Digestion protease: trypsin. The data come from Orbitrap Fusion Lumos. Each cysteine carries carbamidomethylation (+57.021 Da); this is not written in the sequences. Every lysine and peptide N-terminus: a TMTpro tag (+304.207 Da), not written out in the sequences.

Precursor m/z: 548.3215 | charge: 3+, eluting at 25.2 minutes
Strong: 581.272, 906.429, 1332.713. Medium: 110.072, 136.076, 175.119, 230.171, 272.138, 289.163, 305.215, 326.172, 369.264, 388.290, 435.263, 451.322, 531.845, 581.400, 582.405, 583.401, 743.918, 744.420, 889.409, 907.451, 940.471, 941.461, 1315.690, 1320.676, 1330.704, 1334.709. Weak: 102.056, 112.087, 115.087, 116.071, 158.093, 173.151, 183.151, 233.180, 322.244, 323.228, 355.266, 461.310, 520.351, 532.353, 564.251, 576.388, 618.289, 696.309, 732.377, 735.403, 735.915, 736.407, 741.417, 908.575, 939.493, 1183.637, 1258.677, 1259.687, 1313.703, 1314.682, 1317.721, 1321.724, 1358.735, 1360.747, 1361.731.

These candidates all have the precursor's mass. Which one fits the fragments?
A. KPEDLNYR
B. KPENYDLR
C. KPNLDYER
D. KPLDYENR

Best fit: D
b and y ions that find a matching peak: 3 for A, 3 for B, 3 for C and 6 for D.

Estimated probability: 99%
Matched peaks: 175.119 y1 | 289.163 y2 | 581.272 y4 | 906.429 y7 | 369.264 b1++ | 531.845 b4++ | 158.093 y1-NH3 | 272.138 y2-NH3 | 889.409 y7-NH3 | 326.172 internal PLD | 102.056 imm E | 112.087 imm R-NH3 | 136.076 imm Y | 305.215 intact tag